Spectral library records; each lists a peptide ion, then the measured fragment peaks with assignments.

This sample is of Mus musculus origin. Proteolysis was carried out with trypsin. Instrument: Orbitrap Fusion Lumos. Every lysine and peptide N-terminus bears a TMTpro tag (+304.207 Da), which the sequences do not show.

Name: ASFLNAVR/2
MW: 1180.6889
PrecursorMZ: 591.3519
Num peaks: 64
110.070 4
112.086 4 imm R-NH3
120.081 10 imm F
136.075 3
158.091 8 y1-NH3
175.118 60 y1
178.306 3
228.133 5
230.168 16
232.176 3
233.179 9
245.122 3
257.159 7 y2-NH3
274.186 5 y2
285.154 4 internal NAV
305.213 13 intact tag
319.170 18
323.223 8
328.195 4 y3-NH3
345.223 5 y3
348.254 5 a1
362.220 11
376.249 15 b1
390.303 3
406.260 4
418.296 7
419.240 7
428.234 3
434.198 4
442.238 9 y4-NH3
451.318 12
454.761 8
459.266 3 y4
463.282 8 b2
514.273 3
530.302 5
546.774 5
563.347 4
589.672 4
610.348 30 b3
618.375 3
645.330 11
693.443 3
719.417 5 y6
723.057 3
723.432 22 b4
758.410 5
764.479 4
773.489 4
806.447 15 y7
837.474 23 b5
864.514 3
877.485 6
908.510 24 b6
949.521 7
952.528 19
1003.533 14
1007.555 16
1020.555 100
1048.555 3
1049.552 8
1139.668 6
1144.638 13
1163.688 12
Conf.: 99%